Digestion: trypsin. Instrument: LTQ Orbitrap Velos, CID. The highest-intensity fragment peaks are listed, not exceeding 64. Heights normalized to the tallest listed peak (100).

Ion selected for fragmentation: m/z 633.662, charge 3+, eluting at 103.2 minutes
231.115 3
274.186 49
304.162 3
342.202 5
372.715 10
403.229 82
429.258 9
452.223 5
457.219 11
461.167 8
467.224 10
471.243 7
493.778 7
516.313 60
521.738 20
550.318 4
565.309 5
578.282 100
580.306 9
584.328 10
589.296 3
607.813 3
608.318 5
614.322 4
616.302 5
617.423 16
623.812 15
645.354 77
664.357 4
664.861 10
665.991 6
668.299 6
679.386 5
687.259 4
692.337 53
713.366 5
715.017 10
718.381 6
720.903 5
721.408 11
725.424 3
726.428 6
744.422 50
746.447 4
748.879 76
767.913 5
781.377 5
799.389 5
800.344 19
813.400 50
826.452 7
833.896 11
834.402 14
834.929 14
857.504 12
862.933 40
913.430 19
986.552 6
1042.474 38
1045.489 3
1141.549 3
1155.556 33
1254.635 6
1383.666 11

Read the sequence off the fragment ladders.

Precursor record: m/z 633.662 | charge 3+ | neutral mass 1897.964 Da.

y series, read from the C-terminus, beginning at water plus a proton (19.018):
y2 274.186: +255.168 = a mass that would fit R + V
y3 403.229: +129.043 = E
y4 516.313: +113.084 = L/I
y5 645.354: +129.041 = E
y6 744.422: +99.068 = V
y7 857.504: +113.082 = L/I
y8 986.552: +129.048 = E
Whole peptide (MH+) minus the last y ion: 912.42 = unidentified residues

b ladder as read from the N-terminus, with a proton (1.007) as the base:
b2 231.115: +230.108 = a mass that would fit E + T, or M + V
b4 461.167: +230.052 = maybe D + D
b6 687.259: +226.092 = a mass that would fit E + P
b7 800.344: +113.085 = L/I
b8 913.430: +113.086 = L/I
b9 1042.474: +129.044 = E
b10 1155.556: +113.082 = L/I
b11 1254.635: +99.079 = V
b12 1383.666: +129.031 = E

Combined: (230.108 Da)(230.052 Da)(226.092 Da)LLELVELE(255.168 Da). These steps give only the mass of each gap. L stands for leucine or isoleucine, which have the same mass.

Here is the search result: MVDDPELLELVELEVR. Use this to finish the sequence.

The gap of 230.108 is MV, calculated 230.109.
The gap of 230.052 is DD, calculated 230.054.
The gap of 226.092 is PE, calculated 226.095.
The gap of 255.168 is VR, calculated 255.170.
The peptide's calculated mass is 1897.971 Da.

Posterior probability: 0.99
Peaks accounted for:
mz,ion
274.19,y2
403.23,y3
516.31,y4
645.35,y5
744.42,y6
372.72,y6^2
857.50,y7
429.26,y7^2
986.55,y8
493.78,y8^2
550.32,y9^2
834.93,y14^2
231.12,b2
461.17,b4
687.26,b6
800.34,b7
913.43,b8
1042.47,b9
1155.56,b10
1254.64,b11
1383.67,b12
342.20,internal ELV
471.24,internal ELVE